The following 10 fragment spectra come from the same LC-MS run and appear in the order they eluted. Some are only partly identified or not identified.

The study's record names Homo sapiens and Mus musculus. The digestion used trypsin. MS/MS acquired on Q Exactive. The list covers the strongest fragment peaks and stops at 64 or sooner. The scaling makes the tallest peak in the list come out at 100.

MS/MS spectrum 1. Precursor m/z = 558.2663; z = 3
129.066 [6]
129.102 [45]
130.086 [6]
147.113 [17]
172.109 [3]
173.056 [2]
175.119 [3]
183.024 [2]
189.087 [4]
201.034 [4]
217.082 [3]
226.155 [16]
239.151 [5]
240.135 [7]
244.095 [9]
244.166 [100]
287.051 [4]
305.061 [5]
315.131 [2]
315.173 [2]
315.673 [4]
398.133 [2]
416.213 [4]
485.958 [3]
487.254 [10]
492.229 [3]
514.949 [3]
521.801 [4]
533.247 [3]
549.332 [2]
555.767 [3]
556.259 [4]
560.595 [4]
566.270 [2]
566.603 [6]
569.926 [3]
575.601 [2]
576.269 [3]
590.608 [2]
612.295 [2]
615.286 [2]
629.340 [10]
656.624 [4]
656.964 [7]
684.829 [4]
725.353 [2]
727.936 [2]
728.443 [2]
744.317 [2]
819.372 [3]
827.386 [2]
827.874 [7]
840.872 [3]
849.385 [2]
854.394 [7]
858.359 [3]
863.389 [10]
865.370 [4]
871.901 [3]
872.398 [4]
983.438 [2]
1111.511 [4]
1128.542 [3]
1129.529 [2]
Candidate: no reliable match

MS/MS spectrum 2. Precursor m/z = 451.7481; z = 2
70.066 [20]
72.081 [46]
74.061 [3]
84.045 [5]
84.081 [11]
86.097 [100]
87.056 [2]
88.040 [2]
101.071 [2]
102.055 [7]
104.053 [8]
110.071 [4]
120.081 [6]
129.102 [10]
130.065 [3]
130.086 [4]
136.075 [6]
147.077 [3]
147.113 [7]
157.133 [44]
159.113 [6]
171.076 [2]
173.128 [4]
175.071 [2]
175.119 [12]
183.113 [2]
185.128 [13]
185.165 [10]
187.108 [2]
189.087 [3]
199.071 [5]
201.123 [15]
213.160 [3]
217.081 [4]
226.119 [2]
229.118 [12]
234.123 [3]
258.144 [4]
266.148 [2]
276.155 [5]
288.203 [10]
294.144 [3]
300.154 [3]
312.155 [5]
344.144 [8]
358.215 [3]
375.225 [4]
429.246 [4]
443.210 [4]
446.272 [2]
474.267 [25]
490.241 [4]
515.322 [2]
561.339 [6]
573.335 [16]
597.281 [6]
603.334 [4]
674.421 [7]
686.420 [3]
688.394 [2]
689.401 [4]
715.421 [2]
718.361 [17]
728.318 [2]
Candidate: ESIVGEIR, probability 65%
Peaks accounted for: 72.081 is immonium V, 84.045 is immonium E-H2O, 86.097 is immonium L/I, 102.055 is a(1), 173.128 is int(SI-CO), 175.119 is y(1), 183.113 is int(SI-H2O), 185.165 is int(IV-CO), 189.087 is a(2), 199.071 is b(2)-H2O, 201.123 is int(SI), 213.160 is int(IV), 217.081 is b(2), 288.203 is y(2), 300.154 is int(GEI), 312.155 is b(3)-H2O, 474.267 is y(4), 573.335 is y(5), 686.420 is y(6)

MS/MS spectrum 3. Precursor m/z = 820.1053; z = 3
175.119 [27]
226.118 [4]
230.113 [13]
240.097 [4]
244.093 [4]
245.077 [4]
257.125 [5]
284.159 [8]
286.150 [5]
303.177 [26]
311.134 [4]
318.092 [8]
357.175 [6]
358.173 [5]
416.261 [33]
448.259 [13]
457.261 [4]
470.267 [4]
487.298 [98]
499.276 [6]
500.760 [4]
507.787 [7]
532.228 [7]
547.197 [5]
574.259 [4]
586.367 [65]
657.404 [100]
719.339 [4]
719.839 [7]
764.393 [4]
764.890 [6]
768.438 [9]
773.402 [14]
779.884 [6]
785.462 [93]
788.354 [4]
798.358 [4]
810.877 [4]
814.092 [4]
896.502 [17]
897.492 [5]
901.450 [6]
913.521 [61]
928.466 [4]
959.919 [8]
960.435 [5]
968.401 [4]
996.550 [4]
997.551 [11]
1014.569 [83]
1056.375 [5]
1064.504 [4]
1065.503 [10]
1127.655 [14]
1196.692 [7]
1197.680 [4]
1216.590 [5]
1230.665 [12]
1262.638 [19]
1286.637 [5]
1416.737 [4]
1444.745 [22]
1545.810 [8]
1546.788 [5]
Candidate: unassigned

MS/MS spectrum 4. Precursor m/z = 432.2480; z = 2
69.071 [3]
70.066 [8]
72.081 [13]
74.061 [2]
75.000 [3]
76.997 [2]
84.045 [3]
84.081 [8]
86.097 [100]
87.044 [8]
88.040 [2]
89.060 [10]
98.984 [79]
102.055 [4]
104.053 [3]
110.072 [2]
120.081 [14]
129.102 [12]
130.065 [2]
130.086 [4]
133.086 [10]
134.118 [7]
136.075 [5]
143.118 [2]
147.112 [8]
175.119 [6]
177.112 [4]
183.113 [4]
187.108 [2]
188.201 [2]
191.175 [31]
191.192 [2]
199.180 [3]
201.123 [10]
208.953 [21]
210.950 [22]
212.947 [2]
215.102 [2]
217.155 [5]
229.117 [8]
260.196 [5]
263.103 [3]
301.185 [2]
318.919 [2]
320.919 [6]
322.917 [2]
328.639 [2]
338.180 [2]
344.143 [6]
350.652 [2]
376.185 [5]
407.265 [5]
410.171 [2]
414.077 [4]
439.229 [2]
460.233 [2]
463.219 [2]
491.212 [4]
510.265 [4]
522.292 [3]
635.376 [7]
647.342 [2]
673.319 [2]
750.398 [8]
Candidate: LDLDFLK, probability 75% / LDDLFLK, probability 20%
Different peptides fit this precursor.
Peaks accounted for, assuming the first: 84.081 is immonium K-NH3, 86.097 is immonium L/I, 88.040 is immonium D, 120.081 is immonium F, 129.102 is y(1)-H2O, 130.086 is y(1)-NH3, 147.112 is y(1), 201.123 is a(2), 229.117 is b(2), 260.196 is y(2), 344.143 is int(DLD), 376.185 is int(LDF), 407.265 is y(3), 491.212 is int(DLDF), 522.292 is y(4), 635.376 is y(5), 750.398 is y(6)

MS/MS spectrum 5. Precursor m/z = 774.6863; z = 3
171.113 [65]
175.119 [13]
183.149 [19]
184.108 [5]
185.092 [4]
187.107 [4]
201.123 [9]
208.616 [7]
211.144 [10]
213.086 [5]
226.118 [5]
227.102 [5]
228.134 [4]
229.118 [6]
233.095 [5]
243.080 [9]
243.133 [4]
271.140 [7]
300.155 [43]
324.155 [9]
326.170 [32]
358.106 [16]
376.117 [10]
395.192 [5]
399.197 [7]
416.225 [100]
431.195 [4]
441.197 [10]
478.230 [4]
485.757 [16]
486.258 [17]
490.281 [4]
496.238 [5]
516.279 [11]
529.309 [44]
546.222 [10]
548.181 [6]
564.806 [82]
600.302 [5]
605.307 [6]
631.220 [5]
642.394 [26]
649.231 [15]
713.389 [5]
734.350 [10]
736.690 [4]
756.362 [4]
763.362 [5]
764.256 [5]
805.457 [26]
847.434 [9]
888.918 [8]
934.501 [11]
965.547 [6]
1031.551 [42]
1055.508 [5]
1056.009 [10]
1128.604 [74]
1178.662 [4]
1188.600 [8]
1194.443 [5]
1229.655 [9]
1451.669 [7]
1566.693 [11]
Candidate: unidentified

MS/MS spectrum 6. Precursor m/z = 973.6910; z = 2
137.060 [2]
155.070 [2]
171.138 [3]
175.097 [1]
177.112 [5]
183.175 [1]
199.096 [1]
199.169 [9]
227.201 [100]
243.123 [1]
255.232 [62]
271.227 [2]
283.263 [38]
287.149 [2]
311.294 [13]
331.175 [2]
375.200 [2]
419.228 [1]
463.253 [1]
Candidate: no peptide assigned

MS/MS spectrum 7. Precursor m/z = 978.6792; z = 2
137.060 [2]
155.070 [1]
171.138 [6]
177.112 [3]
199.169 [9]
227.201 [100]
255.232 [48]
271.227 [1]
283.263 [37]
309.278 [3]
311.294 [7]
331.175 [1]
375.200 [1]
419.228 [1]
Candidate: no reliable match

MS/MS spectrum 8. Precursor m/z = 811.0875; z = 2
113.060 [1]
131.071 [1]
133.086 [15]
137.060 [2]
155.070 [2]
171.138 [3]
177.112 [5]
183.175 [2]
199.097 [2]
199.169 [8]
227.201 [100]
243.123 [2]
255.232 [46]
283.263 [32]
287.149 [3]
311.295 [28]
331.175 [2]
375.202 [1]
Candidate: not identified

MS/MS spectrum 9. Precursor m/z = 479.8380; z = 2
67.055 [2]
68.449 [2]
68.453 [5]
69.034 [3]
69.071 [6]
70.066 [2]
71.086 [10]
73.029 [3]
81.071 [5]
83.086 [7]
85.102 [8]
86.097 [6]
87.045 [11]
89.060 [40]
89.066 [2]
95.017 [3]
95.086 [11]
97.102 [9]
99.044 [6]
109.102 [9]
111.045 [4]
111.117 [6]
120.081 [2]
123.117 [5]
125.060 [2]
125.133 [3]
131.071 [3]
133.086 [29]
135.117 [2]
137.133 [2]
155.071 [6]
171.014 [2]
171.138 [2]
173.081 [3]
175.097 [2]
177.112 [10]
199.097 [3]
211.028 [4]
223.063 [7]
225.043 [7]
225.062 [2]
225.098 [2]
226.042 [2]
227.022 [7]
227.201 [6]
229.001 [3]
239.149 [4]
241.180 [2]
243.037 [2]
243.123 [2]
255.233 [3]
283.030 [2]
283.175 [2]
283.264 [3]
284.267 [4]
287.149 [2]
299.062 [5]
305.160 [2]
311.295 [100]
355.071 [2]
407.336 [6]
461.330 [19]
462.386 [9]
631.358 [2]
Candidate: no peptide assigned

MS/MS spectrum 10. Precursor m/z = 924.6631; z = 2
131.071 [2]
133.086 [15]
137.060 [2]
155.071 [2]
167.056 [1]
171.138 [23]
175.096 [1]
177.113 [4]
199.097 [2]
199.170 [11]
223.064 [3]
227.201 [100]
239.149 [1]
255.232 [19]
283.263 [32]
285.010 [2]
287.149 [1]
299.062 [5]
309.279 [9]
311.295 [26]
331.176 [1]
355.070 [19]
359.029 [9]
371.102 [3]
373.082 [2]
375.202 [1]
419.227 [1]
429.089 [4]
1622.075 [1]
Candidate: not identified